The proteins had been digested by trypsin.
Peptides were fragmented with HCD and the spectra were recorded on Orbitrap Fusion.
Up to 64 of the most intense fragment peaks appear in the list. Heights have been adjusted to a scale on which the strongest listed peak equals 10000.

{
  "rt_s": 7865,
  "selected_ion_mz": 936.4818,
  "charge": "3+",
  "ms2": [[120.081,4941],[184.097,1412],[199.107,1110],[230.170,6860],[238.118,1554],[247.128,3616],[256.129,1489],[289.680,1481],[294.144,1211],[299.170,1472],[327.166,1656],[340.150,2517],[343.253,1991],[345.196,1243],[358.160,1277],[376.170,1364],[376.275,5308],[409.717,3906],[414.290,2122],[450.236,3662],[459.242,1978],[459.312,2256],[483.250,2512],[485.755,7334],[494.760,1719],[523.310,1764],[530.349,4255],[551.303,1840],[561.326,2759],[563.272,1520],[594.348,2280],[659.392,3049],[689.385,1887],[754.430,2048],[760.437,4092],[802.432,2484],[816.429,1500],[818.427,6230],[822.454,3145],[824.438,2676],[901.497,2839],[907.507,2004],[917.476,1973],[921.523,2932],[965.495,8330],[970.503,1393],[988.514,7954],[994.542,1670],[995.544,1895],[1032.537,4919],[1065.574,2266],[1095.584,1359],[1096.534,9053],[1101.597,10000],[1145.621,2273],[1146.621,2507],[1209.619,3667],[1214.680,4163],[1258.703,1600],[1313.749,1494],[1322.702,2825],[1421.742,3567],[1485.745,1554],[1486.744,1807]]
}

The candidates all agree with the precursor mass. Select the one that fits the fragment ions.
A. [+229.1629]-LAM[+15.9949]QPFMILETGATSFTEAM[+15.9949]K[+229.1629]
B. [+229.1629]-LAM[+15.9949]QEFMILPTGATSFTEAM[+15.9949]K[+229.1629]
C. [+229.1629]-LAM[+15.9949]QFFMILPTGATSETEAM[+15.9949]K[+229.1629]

Choice B ([+229.1629]-LAM[+15.9949]QEFMILPTGATSFTEAM[+15.9949]K[+229.1629]).

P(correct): 0.99
Peak labels: F immonium = 120.081 | whole tag = 230.170 | internal-PTG-18 = 238.118 | internal-PTG = 256.129 | internal-PTGA = 327.166 | b1 = 343.253 | y1 = 376.275 | b2 = 414.290 | y2-64 = 459.312 | y2 = 523.310 | y3-64 = 530.349 | b3 = 561.326 | y3 = 594.348 | y4-64 = 659.392 | b4 = 689.385 | b5-64 = 754.430 | y5-64 = 760.437 | b5 = 818.427 | y5 = 824.438 | b6-64 = 901.497 | y6-64 = 907.507 | b6 = 965.495 | y7-64 = 994.542 | y7-64+i = 995.544 | b7-64 = 1032.537 | y8-64 = 1095.584 | b7 = 1096.534 | b8-64 = 1145.621 | b8-64+i = 1146.621 | b8 = 1209.619 | b9-64 = 1258.703 | b9 = 1322.702 | y12-64 = 1421.742 | y12 = 1485.745 | y12+i = 1486.744